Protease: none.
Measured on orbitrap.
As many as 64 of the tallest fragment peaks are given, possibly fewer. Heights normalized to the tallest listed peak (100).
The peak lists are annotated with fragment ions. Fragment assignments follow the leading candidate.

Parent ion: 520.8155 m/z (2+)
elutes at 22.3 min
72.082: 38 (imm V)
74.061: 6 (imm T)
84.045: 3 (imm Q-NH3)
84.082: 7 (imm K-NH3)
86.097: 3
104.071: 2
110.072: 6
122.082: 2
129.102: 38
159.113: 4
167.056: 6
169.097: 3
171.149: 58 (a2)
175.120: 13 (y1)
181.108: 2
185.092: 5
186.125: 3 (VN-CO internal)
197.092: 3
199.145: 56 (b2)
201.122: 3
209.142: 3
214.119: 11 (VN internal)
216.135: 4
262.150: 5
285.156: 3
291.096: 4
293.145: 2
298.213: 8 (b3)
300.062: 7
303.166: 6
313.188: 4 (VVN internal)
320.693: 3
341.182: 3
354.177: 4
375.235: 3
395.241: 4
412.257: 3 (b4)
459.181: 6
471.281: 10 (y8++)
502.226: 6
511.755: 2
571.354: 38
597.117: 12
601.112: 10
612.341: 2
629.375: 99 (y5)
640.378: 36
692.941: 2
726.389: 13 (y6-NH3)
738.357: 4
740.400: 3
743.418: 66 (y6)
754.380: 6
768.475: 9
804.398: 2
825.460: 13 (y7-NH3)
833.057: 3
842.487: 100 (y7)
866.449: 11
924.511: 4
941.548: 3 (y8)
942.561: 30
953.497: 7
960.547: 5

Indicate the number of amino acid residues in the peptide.
Peptide length = 9 residues.

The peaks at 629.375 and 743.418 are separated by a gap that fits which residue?
The peaks are 114.043 apart, matching asparagine (N) with residue mass 114.043.

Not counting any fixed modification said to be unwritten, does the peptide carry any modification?
No modifications to list.

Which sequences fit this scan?
- VVVNPQTKR	99%

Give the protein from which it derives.
Heterogeneous nuclear ribonucleoprotein A0 (HNRNPA0, Q13151), residues 38 to 46.